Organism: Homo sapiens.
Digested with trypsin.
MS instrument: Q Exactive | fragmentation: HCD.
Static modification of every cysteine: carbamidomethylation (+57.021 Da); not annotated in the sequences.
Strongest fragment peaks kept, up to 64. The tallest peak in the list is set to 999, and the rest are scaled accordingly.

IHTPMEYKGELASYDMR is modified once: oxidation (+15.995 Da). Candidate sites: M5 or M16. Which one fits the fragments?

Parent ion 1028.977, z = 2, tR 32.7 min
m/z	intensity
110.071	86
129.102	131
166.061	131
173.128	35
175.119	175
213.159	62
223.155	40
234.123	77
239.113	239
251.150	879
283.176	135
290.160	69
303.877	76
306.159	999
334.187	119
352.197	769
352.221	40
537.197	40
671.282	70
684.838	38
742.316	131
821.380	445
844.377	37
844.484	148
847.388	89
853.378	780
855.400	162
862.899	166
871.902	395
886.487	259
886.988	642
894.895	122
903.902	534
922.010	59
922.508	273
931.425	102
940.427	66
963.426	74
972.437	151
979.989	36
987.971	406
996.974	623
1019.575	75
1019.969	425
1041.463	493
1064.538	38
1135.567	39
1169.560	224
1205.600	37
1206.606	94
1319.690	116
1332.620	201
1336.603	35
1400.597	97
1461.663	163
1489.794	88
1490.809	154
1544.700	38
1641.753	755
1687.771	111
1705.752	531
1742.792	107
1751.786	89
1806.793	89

With the modification on M5 there is a fit to y2 at 306.159, y9 at 1041.463 and y10 at 1169.560; with it on M16 there is not. The site is M5, and the peptide is written IHTPM(ox)EYKGELASYDMR.

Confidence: 0.99
Interpreted peaks: 306.159 [y2], 251.150 [b2], 853.378 [y14²⁺], 352.197 [b3], 1641.753 [y14-CH4SO], 996.974 [precursor-CH4SO²⁺], 903.902 [y15²⁺], 1705.752 [y14], 1041.463 [y9], 821.380 [y14-CH4SO²⁺], 1019.969 [precursor-H2O²⁺], 871.902 [y15-CH4SO²⁺], 239.113 [HT internal], 1169.560 [y10], 1332.620 [y11], 175.119 [y1], 1461.663 [y12], 855.400 [y7], 972.437 [y16²⁺], 742.316 [y6], 894.895 [y15-H2O²⁺], 334.187 [b3-H2O], 1742.792 [y15-CH4SO], 1806.793 [y15], 1751.786 [b15], 110.071 [immonium H], 963.426 [y16-H2O²⁺], 671.282 [y5], 940.427 [y16-CH4SO²⁺], 223.155 [a2], 537.197 [PM(ox)EY internal], 1544.700 [y13-CH4SO], 684.838 [b12-H2O²⁺], 844.377 [y14-H2O²⁺]